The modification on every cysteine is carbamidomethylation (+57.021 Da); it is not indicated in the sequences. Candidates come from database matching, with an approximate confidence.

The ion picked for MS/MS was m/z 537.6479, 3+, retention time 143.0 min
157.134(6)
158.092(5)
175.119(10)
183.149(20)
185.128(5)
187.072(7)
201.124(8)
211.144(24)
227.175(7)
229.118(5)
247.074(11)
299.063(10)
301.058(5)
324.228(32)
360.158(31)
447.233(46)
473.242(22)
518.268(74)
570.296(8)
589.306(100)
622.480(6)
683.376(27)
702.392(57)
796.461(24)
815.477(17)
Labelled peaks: 157.13 [internal LA-CO], 158.09 [y1-NH3], 175.12 [y1], 183.15 [internal IP-CO], 185.13 [internal LA], 201.12 [internal DI-CO], 211.14 [internal IP], 227.18 [internal II], 229.12 [internal DI], 247.07 [b2], 324.23 [internal IIP], 360.16 [b3], 447.23 [y4], 473.24 [b4], 518.27 [y5], 570.30 [b5], 589.31 [y6], 683.38 [b6], 702.39 [y7], 796.46 [b7], 815.48 [y8]
Putative IDs: {"MDIIPILLLAAGQSR": "confident"}
Mods: none
Precursor error: -0.4 ppm
Backbone bonds with an ion: 11 of 14
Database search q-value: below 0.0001
Species: Ruegeria pomeroyi
Neutral mass: 1609.922 Da
Order taken from the database: M1-D2, G12-S14

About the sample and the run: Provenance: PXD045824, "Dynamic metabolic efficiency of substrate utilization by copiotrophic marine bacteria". The study covers Alteromonas macleodii and Ruegeria pomeroyi DSS-3. Experimental condition: strain: DSS-3; material: cells; medium: acetate. The digest was prepared with trypsin. Spectra were acquired on Orbitrap Fusion.